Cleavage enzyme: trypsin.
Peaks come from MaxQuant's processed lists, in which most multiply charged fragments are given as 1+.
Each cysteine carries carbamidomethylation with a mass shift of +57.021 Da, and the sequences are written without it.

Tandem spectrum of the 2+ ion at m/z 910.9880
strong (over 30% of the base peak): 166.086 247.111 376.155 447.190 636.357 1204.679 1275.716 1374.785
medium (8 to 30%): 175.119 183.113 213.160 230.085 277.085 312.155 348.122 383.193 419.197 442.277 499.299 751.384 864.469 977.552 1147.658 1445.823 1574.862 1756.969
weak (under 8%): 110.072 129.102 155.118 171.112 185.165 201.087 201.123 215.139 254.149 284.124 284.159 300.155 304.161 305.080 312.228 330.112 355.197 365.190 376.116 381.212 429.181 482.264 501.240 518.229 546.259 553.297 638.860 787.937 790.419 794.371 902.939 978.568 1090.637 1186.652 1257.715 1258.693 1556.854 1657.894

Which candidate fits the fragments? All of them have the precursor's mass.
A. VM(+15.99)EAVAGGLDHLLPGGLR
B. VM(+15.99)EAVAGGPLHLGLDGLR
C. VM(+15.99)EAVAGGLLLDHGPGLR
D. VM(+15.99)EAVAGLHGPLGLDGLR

Option C. Matched b and y ion counts: 15 for A, 13 for B, 19 for C and 12 for D.

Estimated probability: 99%
Assigned peaks:
ion	m/z
imm. H	110.072
int AV	171.112
y1	175.119
b2-CH4SO	183.113
int EA	201.087
b2	247.111
int M(+15.99)E	277.085
int EAV	300.155
b3-CH4SO	312.155
int M(+15.99)EA-H2O	330.112
int M(+15.99)EA	348.122
b3	376.155
b4-CH4SO	383.193
a4	419.197
b4-H2O	429.181
y4	442.277
b4	447.190
b5-CH4SO	482.264
y5	499.299
b5	546.259
b6-CH4SO	553.297
y6	636.357
y7	751.384
y16++	787.937
y8	864.469
y9	977.552
y10	1090.637
y11	1147.658
y12	1204.679
y13-H2O	1257.715
y13-NH3	1258.693
y13	1275.716
y14	1374.785
y15	1445.823
y16-H2O	1556.854
y16	1574.862
y17-CH4SO	1657.894